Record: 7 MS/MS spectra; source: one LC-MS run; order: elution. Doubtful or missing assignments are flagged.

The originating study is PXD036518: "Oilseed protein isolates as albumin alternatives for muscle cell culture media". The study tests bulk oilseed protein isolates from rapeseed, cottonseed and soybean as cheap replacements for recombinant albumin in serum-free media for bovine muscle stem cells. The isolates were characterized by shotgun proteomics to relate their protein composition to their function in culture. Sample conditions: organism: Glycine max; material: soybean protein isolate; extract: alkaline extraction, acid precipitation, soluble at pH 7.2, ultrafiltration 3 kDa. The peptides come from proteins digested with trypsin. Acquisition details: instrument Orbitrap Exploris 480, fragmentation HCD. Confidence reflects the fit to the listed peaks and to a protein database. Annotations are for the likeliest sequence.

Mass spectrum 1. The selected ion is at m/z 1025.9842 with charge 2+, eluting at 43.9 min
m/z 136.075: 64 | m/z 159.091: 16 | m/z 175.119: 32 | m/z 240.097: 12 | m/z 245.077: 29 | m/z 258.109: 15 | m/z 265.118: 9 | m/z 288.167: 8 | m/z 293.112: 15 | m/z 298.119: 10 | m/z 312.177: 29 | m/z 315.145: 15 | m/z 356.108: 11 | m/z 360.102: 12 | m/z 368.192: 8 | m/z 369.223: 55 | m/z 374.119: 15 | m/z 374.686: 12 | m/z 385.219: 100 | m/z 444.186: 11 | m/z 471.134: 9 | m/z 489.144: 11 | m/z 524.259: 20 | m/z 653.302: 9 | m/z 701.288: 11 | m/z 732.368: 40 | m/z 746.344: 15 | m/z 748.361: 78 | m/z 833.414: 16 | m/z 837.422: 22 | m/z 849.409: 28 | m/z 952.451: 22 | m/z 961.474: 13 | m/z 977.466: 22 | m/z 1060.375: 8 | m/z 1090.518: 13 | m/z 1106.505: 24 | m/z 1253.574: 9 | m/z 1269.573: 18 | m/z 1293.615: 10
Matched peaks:
175.119 → y(1) +R
312.177 → y(2) +H
524.259 → y(4) +PD
653.302 → y(5) +E
837.422 → y(7) +AL
952.451 → y(8) +N[Deamidated]
1293.615 → y(11) +NNL
Likeliest peptide: LNEC[Carbamidomethyl]QLNNLN[Deamidated]ALEPDHR (prob. 90%)
Formula: C84H135N27O31S; Backbone bonds with an ion: 7 of 16

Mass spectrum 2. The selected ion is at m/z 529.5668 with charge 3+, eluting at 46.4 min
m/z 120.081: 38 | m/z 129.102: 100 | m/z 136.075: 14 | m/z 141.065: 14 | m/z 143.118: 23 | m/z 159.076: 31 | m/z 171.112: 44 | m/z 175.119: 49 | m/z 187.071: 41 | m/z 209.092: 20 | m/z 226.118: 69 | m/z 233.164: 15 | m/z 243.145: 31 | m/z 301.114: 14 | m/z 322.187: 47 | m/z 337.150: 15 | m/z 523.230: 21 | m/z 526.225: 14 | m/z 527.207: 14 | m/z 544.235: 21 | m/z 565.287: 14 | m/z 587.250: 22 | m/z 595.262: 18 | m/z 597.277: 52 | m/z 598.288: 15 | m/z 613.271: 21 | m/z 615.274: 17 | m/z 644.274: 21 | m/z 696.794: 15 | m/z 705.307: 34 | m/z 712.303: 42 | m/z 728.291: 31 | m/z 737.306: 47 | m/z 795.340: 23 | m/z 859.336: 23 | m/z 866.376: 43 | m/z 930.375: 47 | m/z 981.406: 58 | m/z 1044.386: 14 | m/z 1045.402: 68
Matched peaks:
175.119 → y(1) +R
322.187 → y(2) +F
597.277 → y(4) +GW[Dioxidation]
712.303 → y(5) +D
859.336 → y(6) +M[Oxidation]
930.375 → y(7) +A
1045.402 → y(8) +D
587.250 → y(9)(2+) +K
644.274 → y(10)(2+) +N
737.306 → y(12)(2+) +GE
171.112 → b(2) +IG
523.230 → y(3)-NH3
795.340 → y(6)-CH4SO
866.376 → y(7)-CH4SO
981.406 → y(8)-CH4SO
705.307 → y(12)-CH4SO(2+)
143.118 → a(2)
159.076 → int(GE-CO)
187.071 → int(GE)
243.145 → int(NK)
301.114 → int(GEN)
120.081 → Imm-F
Likeliest peptide: IGENKDAM[Oxidation]DGW[Dioxidation]FR (prob. 90%)
Formula: C67H99N19O24S; Backbone bonds with an ion: 11 of 12

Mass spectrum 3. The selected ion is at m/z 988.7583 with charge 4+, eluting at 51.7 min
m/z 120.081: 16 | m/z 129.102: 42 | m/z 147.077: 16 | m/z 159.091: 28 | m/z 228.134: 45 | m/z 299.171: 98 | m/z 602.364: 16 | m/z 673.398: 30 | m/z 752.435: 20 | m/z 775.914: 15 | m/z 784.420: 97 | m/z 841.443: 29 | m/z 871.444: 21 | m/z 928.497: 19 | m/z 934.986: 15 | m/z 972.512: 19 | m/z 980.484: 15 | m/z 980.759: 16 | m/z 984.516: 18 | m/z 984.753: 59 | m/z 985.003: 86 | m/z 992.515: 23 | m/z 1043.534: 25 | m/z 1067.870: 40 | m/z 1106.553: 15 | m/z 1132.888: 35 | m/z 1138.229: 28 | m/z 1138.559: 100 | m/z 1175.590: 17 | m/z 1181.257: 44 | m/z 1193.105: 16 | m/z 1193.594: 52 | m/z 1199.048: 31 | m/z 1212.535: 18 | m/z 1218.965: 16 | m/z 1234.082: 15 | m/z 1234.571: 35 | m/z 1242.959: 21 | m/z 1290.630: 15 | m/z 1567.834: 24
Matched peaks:
602.364 → y(6)
673.398 → y(7) +A
1138.229 → y(31)(3+)
228.134 → b(2) +LN
299.171 → b(3) +A
752.435 → b(7)
984.516 → precursor-NH3(4+)
120.081 → Imm-F
159.091 → Imm-W
1138.559 → y(31)(3+) M+1
Likeliest peptide: LNALKPDNRIESEGGLIETWNPNNKPFQCAGVALSR (prob. 60%); else none of these (prob. 40%)

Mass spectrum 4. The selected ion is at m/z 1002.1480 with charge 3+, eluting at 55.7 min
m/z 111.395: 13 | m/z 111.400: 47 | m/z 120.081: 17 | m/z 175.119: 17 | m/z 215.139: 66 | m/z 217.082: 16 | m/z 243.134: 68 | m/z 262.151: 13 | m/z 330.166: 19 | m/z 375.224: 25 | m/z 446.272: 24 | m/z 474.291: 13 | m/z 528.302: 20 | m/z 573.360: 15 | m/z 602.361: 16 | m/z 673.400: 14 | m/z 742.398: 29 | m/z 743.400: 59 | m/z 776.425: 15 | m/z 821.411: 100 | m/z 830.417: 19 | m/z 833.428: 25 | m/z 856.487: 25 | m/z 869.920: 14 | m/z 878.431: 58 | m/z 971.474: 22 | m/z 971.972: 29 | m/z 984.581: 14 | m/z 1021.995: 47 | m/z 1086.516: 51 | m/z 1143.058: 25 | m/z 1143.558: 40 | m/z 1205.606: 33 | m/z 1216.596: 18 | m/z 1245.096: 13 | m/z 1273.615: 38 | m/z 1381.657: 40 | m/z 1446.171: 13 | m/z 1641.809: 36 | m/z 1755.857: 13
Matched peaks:
175.119 → y(1) +R
262.151 → y(2) +S
446.272 → y(4) +AL
602.361 → y(6) +GV
673.400 → y(7) +A
833.428 → y(8) +C[Carbamidomethyl]
1205.606 → y(11) +PFQ
1641.809 → y(15)
821.411 → y(15)(2+)
1755.857 → y(16) +N
878.431 → y(16)(2+)
971.474 → y(17)(2+) +W
1021.995 → y(18)(2+) +T
1143.058 → y(20)(2+) +IE
1216.596 → y(21)(2+) +F
1245.096 → y(22)(2+) +G
1273.615 → y(23)(2+) +G
1381.657 → y(25)(2+) +SE
1446.171 → y(26)(2+) +E
243.134 → b(2) +IE
330.166 → b(3) +S
869.920 → y(16)-NH3(2+)
215.139 → a(2)
217.082 → int(ES)
120.081 → Imm-F
971.972 → y(17)(2+) M+1
1143.558 → y(20)(2+) M+1
Likeliest peptide: IESEGGFIETWNPN[Ammonia-loss]NKPFQC[Carbamidomethyl]AGVALSR (prob. 35%); else IESEGGFIETWNPNN[Ammonia-loss]KPFQC[Carbamidomethyl]AGVALSR (prob. 35%); else none of these (prob. 30%)
The site of the modification is ambiguous.

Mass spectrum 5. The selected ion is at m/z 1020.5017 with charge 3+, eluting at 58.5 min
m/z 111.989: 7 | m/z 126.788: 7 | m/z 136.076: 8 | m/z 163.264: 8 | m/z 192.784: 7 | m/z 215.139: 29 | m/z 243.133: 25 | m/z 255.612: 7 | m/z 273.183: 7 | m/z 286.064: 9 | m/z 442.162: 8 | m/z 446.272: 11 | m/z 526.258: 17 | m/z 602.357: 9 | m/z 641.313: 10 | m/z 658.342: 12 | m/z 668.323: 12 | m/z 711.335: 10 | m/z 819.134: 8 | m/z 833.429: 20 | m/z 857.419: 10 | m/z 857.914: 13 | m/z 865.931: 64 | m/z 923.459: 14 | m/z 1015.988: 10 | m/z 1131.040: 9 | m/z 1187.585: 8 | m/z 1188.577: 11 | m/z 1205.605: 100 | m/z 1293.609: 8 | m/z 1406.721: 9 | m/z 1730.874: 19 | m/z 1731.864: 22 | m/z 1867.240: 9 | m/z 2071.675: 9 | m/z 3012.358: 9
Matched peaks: -
Likeliest peptide: unassigned

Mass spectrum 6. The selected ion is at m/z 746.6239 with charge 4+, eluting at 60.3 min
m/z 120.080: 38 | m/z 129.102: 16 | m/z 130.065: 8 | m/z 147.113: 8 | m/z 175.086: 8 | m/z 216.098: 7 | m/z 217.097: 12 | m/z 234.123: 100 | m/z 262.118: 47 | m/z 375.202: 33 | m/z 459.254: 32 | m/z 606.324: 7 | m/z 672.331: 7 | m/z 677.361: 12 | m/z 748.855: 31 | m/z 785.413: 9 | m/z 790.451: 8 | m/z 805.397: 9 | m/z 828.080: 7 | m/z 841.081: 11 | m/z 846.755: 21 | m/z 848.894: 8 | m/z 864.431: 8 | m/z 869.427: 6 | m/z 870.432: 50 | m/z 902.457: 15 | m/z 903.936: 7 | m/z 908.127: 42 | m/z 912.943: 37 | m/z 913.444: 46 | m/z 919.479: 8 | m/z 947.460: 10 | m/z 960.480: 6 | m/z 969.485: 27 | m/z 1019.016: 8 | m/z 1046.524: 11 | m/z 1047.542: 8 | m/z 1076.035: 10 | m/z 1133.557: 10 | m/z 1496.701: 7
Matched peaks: -
Likeliest peptide: no peptide assigned

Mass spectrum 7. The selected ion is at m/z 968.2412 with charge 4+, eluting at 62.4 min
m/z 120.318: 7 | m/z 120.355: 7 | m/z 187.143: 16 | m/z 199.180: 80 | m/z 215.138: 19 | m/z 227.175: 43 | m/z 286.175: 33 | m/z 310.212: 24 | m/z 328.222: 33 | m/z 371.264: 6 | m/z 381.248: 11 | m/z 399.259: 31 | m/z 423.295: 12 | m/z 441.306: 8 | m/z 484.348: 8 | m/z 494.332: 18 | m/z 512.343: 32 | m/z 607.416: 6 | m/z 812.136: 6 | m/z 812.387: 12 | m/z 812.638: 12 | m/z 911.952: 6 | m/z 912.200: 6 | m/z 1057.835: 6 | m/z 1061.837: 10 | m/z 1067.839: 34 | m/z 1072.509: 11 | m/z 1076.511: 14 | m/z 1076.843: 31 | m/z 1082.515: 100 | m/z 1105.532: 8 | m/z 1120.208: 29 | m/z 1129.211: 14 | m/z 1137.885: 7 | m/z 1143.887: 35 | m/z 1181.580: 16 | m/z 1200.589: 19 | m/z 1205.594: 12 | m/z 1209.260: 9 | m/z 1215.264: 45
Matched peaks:
1082.515 → y(28)(3+)
1120.208 → y(29)(3+) +I
1143.887 → y(30)(3+) +A
1181.580 → y(31)(3+) +L
1215.264 → y(32)(3+) +T
227.175 → b(2) +LI
328.222 → b(3) +T
441.306 → b(4) +L
512.343 → b(5) +A
310.212 → b(3)-H2O
423.295 → b(4)-H2O
494.332 → b(5)-H2O
607.416 → b(6)-H2O
199.180 → a(2)
484.348 → a(5)
187.143 → int(IT-CO)
215.138 → int(IT)
286.175 → int(TLA)
381.248 → int(AIPV)
399.259 → int(ITLA)
Likeliest peptide: LITLAIPVNKPGRFESFFLSSTEAQQSYLQGFSR with a calcium ion in place of two protons (+37.947 Da) (unlocalised) (prob. 40%); else none of these (prob. 60%)